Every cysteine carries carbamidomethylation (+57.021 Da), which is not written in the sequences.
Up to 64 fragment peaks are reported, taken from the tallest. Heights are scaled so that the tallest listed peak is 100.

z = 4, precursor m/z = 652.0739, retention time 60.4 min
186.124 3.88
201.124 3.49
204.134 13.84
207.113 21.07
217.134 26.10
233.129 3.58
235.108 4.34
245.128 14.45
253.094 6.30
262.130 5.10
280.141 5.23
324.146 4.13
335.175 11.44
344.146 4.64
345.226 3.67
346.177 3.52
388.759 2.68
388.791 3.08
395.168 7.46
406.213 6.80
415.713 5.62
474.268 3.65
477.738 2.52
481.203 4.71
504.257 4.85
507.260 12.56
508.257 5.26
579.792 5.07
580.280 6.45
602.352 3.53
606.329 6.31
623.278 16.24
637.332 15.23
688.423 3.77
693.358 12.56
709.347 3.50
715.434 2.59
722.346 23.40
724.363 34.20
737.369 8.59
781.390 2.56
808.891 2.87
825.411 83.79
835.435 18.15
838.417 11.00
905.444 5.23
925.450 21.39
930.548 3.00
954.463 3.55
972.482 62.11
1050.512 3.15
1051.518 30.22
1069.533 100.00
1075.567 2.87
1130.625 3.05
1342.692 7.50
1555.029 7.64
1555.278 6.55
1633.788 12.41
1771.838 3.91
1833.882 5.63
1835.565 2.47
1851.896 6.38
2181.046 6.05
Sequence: AAHDIDVIHWLANSHSTMVTAMGK [99%]
Formula: C113H177N33O34S2 | Precursor mass error: +3.4 ppm | Explained intensity: 46% | Order not fixed by the main ion series: A1-H3, L11-A12, N13-H15, G23-K24
Interpreted peaks:
y2	204.134
y3	335.175
y4	406.213
y5	507.260
y6	606.329
y7	737.369
y8	838.417
y9	925.450
y14++	724.363
y15	1633.788
b3	280.141
b4	395.168
b5	508.257
b6	623.278
b7	722.346
b8	835.435
b9	972.482
b10++	579.792
b12	1342.692
y2-H2O	186.124
y5-H2O++	245.128
y15-NH3++	808.891
b3-H2O	262.130
b17-NH3	1851.896
int. VT	201.124
int. HD	253.094
int. HW	324.146
int. DID	344.146
int. HDID	481.203
Likely interfering peptide: SFPFTSYEIGR, 2+, precursor 652.32. Ions: b2 235.108, y3 345.226, y4 474.268, b5 580.280, y5 637.332, y7 825.411, y9 1069.533

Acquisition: The sample: organism: Treponema phagedenis; material: cell pellet. Cleaved with trypsin. The mass spectrometer was Q Exactive.